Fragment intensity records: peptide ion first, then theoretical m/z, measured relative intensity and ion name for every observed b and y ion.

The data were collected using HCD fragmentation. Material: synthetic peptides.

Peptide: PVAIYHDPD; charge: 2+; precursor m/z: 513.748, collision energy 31
197.128|749 b2
231.098|999 y2
268.166|460 b3
341.190|60 b6²⁺
346.124|240 y3
381.250|130 b4
398.703|280 b7²⁺
447.229|20 b8²⁺
483.183|310 y4
544.313|90 b5
646.247|210 y5
681.372|100 b6
759.331|140 y6
796.399|280 b7
830.368|779 y7
929.436|200 y8

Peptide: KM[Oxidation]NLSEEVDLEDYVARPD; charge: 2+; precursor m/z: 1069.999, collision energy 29
231.098|182 y2
276.138|318 b2
387.199|272 y3
390.181|91 b3
458.236|454 y4
503.265|318 b4
557.304|318 y5
590.297|182 b5
719.339|227 b6
720.367|999 y6
835.394|454 y7
848.382|182 b7
947.450|227 b8
954.954|409 b16²⁺
964.437|500 y8
1062.477|272 b9
1077.521|818 y9
1175.561|91 b10
1192.548|818 y10
1291.616|500 y11
1420.659|227 y12
1549.702|136 y13
1636.734|136 y14

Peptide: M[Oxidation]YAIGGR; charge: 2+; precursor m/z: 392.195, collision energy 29
175.119|90 y1
232.140|30 y2
289.162|500 y3
311.106|210 b2
382.143|180 b3
402.246|619 y4
473.283|999 y5
636.346|280 y6

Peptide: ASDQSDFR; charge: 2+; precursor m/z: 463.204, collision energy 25
159.076|500 b2
175.119|333 y1
274.103|67 b3
322.187|433 y2
326.656|67 y5²⁺
384.170|233 y6²⁺
427.686|266 y7²⁺
437.214|100 y3
524.246|733 y4
652.305|500 y5
767.332|999 y6
854.364|200 y7

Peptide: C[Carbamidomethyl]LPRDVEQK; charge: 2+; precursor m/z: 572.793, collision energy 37
147.113|420 y1
274.122|170 b2
275.171|140 y2
321.655|40 b5²⁺
436.235|130 y7²⁺
492.777|40 y8²⁺
527.276|30 b4
642.303|300 b5
741.371|140 b6
774.410|40 y6
870.414|999 b7
871.463|779 y7
998.472|210 b8

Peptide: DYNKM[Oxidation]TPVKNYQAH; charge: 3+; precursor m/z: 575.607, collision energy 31
156.077|999 y1
227.114|240 y2
279.098|170 b2
355.172|30 y3
380.690|110 y6²⁺
385.163|40 b6²⁺
393.140|30 b3
433.689|20 b7²⁺
478.751|180 y8²⁺
518.236|110 y4
521.235|50 b4
529.275|50 y9²⁺
547.271|40 b9²⁺
602.793|150 y10²⁺
604.292|50 b10²⁺
632.279|290 y5
666.840|200 y11²⁺
668.271|40 b5
685.824|50 b11²⁺
723.862|450 y12²⁺
749.853|60 b12²⁺
760.374|180 y6
769.319|160 b6
785.372|110 b13²⁺
859.442|30 y7
956.495|90 y8
965.440|80 b8
1057.542|40 y9
1204.578|20 y10